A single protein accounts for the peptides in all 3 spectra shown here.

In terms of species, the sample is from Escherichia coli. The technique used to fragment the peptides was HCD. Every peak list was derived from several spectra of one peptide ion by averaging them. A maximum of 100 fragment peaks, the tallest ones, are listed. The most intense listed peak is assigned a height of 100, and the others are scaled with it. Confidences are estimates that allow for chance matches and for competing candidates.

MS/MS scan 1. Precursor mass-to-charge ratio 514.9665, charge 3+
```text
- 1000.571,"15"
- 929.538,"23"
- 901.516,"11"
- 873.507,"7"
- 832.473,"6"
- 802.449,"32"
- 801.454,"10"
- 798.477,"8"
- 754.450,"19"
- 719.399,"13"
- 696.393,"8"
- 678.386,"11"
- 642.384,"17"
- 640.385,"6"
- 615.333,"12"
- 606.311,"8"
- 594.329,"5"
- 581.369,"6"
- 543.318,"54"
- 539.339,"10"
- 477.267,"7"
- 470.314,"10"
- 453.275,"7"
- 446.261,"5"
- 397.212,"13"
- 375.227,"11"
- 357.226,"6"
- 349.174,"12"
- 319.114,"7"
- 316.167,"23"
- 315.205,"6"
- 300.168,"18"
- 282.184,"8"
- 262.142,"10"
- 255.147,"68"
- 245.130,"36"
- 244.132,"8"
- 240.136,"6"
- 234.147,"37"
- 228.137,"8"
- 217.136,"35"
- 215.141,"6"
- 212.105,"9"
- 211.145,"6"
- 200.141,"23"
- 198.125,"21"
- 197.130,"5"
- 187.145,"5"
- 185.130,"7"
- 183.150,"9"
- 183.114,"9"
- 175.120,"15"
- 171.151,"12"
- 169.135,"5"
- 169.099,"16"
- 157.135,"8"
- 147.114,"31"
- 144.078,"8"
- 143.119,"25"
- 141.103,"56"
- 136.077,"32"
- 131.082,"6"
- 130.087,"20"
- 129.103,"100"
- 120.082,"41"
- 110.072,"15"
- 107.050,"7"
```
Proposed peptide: RVTLSTSGVVPALDK 0.99
What each peak is:
147.114 y1
262.142 y2
375.227 y3
446.261 y4
543.318 y5
642.384 y6
798.477 y8
357.226 b3
470.314 b4
802.449 b8
901.516 b9
1000.571 b10
129.103 y1-H2O
130.087 y1-NH3
244.132 y2-H2O
120.082 b2-NH3²⁺
539.339 b5-H2O
640.385 b6-H2O
282.184 int(PAL)
397.212 int(PALD)

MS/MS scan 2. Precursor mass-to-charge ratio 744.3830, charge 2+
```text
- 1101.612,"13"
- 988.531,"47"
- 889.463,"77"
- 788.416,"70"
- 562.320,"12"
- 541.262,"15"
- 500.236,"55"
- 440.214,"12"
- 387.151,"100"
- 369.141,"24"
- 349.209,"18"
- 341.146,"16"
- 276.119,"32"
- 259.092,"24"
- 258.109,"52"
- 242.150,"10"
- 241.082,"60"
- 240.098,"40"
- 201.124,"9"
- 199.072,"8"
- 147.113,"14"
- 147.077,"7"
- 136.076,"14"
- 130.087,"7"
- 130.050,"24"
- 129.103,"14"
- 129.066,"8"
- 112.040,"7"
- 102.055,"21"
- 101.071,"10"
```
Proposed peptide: (+42.01)-SEQLVTPENVTTK 0.99
What each peak is:
147.113 y1
349.209 y3
562.320 y5
788.416 y7
889.463 y8
988.531 y9
1101.612 y10
130.050 b1
259.092 b2
387.151 b3
500.236 b4
129.103 y1-H2O
130.087 y1-NH3
241.082 b2-H2O
369.141 b3-H2O
102.055 a1
201.124 int(VT)
240.098 int(EQ-H2O)
242.150 int(QL)
258.109 int(EQ)
341.146 int(PEN)
440.214 int(PENV)
541.262 int(PENVT)
101.071 imm. Q

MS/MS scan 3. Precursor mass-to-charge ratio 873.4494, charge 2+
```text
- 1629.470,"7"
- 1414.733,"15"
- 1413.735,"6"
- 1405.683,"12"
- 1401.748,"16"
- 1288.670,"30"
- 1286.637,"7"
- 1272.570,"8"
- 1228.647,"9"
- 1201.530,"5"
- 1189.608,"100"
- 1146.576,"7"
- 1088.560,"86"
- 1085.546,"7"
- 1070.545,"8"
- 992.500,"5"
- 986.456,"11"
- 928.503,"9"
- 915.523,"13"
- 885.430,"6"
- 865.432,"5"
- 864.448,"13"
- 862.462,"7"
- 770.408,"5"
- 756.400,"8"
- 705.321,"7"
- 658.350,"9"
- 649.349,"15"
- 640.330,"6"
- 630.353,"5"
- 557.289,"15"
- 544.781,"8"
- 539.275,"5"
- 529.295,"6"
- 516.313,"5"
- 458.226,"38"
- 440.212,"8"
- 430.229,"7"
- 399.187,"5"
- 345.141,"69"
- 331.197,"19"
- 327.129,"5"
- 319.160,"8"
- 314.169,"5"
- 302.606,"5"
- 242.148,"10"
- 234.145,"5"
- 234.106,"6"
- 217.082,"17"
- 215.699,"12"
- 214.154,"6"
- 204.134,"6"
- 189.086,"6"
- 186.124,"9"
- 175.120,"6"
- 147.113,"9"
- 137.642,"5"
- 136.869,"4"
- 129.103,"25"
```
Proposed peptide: SEQLVTPENVTTKDGK 0.99
What each peak is:
147.113 y1
204.134 y2
319.160 y3
649.349 y6
862.462 y8
1088.560 y10
544.781 y10²⁺
1189.608 y11
1288.670 y12
1401.748 y13
217.082 b2
345.141 b3
458.226 b4
557.289 b5
658.350 b6
129.103 y1-H2O
186.124 y2-H2O
430.229 y4-NH3
1070.545 y10-H2O
756.400 y14-H2O²⁺
327.129 b3-H2O
440.212 b4-H2O
539.275 b5-H2O
640.330 b6-H2O
189.086 a2
529.295 a5
630.353 a6
864.448 prec-H2O²⁺
214.154 int(QL-CO)
242.148 int(QL)
331.197 int(TTK)

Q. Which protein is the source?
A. Dual-specificity RNA methyltransferase RlmN (rlmN, P36979).

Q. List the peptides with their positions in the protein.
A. SEQLVTPENVTTK (2-14), SEQLVTPENVTTKDGK (2-17), RVTLSTSGVVPALDK (207-221).

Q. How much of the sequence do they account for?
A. 31 out of 384 residues (8%).